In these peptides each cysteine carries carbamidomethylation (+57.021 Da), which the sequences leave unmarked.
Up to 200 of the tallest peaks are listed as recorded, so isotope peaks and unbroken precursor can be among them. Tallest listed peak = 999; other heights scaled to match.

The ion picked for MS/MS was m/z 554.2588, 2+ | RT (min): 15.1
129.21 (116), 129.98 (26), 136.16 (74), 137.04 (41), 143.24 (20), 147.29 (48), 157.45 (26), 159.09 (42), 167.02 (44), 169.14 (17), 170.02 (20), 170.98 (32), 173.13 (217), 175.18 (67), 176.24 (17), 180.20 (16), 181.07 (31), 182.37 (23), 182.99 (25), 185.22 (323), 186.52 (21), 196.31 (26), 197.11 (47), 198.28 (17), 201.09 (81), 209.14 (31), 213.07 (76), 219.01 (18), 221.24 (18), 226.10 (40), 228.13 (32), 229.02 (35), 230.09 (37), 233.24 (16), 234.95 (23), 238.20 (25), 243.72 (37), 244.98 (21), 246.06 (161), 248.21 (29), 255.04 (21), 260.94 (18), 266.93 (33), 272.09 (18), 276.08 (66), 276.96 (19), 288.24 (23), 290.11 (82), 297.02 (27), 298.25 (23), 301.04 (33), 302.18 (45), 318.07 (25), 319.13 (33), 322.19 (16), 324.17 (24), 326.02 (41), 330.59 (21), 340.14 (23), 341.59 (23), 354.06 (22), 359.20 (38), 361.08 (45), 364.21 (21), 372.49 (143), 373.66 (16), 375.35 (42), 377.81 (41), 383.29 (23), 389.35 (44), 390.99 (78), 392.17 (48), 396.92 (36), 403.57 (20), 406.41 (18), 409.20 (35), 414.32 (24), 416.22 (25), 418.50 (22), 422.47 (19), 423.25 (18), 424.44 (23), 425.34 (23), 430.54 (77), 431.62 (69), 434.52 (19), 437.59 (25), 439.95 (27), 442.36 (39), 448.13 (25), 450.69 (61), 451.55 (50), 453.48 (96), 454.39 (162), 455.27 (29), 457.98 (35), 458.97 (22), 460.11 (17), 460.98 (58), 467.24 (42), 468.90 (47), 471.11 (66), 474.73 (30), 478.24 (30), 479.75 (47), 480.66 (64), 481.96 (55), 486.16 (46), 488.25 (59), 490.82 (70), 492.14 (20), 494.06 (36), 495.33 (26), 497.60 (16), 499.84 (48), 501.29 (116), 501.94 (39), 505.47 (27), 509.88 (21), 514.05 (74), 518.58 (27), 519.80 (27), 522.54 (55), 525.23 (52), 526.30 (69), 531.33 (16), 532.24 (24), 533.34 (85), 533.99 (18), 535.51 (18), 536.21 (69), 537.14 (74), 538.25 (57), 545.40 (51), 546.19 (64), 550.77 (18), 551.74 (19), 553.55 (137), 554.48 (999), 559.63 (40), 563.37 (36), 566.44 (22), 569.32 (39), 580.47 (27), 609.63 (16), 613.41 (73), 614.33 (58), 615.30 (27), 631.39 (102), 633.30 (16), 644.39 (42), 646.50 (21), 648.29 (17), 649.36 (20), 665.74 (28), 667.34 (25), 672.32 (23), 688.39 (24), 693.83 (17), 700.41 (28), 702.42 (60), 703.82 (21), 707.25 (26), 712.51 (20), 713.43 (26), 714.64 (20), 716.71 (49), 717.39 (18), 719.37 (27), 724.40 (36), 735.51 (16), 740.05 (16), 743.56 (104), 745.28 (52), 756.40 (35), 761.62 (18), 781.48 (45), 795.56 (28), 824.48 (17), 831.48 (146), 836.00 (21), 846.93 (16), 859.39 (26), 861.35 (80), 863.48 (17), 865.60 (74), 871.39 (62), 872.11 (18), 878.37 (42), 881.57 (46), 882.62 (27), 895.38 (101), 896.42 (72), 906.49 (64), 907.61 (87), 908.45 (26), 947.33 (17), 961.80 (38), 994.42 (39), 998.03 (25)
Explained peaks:
- 175.18: y1
- 185.22: a2
- 213.07: b2
- 276.08: y2
- 390.99: y3
- 545.40: precursor-H2O++
- 717.39: b6
- 895.38: y7
- 896.42: y7 M+1
- 994.42: y8
Top candidate: LVNNEM(+15.99)DTR
Certainty: 90%
Next best: none found
Modifications: oxidation on M6; Formula: C43H74N14O18S; Theoretical neutral mass: 1106.5026 Da; Error: +0.4 ppm; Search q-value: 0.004; Neutral mass: 1106.503 Da

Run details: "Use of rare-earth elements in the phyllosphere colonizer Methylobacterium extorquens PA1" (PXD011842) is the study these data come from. Sample organism: Methylorubrum extorquens PA1. Recorded for this sample: strain: PA1; material: bacterial cells. Proteins were cut into peptides with trypsin. Setup: Orbitrap Fusion, HCD. Low-resolution MS/MS; allow 0.5 m/z on fragment masses.